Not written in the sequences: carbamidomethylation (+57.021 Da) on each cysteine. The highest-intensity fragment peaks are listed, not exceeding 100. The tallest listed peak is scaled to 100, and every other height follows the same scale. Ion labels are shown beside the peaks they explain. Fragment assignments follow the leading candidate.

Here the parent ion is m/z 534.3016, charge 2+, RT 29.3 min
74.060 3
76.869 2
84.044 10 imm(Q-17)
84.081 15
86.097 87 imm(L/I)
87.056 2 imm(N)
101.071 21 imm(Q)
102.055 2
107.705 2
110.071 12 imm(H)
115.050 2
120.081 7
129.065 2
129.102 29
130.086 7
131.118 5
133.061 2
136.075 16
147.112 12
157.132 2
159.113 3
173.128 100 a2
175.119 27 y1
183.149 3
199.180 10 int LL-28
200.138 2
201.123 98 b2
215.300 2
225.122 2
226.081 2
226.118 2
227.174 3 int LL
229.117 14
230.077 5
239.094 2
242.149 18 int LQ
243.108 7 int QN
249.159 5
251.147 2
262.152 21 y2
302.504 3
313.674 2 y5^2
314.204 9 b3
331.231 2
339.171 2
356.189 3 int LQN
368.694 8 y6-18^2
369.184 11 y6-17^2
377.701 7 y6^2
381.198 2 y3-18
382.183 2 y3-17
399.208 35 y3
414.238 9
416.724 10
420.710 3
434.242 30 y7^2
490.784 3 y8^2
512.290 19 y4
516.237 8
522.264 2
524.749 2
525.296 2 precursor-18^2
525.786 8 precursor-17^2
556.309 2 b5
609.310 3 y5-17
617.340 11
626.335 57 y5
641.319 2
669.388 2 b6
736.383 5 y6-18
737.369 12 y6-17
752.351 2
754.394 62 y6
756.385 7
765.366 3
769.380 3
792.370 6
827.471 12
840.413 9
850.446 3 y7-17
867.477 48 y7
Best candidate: SLLQNIHSR
Confidence in the match: 0.99
Mods: none; Precursor mass error: +0.3 ppm; Intensity explained: 75%; Bonds covered: 8 of 8; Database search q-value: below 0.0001; Precursor neutral mass: 1066.589 Da; Order not shown by the fragments: none

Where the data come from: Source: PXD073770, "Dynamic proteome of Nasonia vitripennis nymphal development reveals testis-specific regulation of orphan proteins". Source organism: Nasonia vitripennis. The digest was prepared with trypsin. Instrument | Q Exactive HF.